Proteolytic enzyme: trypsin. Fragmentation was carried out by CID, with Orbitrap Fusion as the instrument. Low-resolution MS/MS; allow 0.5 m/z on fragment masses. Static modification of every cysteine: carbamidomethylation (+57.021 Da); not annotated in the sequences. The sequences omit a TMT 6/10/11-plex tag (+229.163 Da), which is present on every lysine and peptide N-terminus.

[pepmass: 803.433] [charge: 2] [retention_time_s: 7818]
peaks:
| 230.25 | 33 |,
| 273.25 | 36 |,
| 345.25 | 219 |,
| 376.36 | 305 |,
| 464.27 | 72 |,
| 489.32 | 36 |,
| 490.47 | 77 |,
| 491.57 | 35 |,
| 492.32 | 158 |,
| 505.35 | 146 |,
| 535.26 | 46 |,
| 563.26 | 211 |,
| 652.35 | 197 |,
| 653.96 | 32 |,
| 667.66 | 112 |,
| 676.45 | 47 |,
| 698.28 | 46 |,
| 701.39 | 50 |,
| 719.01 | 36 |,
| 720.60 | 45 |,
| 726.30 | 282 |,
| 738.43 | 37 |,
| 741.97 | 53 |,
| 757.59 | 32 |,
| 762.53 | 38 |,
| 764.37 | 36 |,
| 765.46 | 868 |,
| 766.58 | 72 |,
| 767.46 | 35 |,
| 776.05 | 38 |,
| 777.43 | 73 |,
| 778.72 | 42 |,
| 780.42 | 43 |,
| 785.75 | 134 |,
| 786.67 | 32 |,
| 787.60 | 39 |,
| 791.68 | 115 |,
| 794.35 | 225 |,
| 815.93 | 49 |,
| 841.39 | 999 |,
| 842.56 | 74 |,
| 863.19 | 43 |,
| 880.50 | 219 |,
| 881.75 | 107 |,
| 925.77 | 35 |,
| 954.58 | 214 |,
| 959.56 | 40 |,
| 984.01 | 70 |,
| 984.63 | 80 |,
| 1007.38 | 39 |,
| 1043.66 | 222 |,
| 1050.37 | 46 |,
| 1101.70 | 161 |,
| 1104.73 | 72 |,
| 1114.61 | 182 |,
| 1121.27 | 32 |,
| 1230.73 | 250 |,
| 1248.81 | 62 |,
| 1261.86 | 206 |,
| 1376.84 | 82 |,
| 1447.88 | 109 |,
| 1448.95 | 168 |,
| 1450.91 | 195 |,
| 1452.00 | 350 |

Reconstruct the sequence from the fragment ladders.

In neutral form, the 2+ precursor at m/z 803.433 has a mass of 1604.851 Da.

From the C-terminus, the y series, with water plus one proton (19.018) as its origin:
y1 376.36: +357.34 = K(+229.16)
y2 505.35: +128.99 = E
y3 652.35: +147.00 = F
y4 765.46: +113.11 = L/I
y5 880.50: +115.04 = D
y6 1043.66: +163.16 = Y
y7 1114.61: +70.95 = A
y8 1261.86: +147.25 = F
From the last y ion up to MH+: 344.00 = D with the terminal +229.16

b ladder, starting at 1.007 for a proton, read from the N-terminus:
b1 345.25: +344.24 = D with the terminal +229.16
b2 492.32: +147.07 = F
b3 563.26: +70.94 = A
b4 726.30: +163.04 = Y
b5 841.39: +115.09 = D
b6 954.58: +113.19 = L/I
b7 1101.70: +147.12 = F
b8 1230.73: +129.03 = E
Last b -> MH+ - H2O (whole peptide): 357.12 = K(+229.16)

The peptide DFAYDLFEK is the match, with a theoretical mass of 1604.849 Da. The ladders do not distinguish L from I.

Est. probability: 99%
Fragment assignments: {"345.25": "b1", "376.36": "y1", "464.27": "a2", "492.32": "b2", "505.35": "y2", "535.26": "a3", "563.26": "b3", "652.35": "y3", "726.30": "b4", "765.46": "y4", "766.58": "y4 isotope", "794.35": "precursor-H2O²⁺", "841.39": "b5", "842.56": "b5 isotope", "880.50": "y5", "954.58": "b6", "1043.66": "y6", "1101.70": "b7", "1114.61": "y7", "1230.73": "b8", "1261.86": "y8"}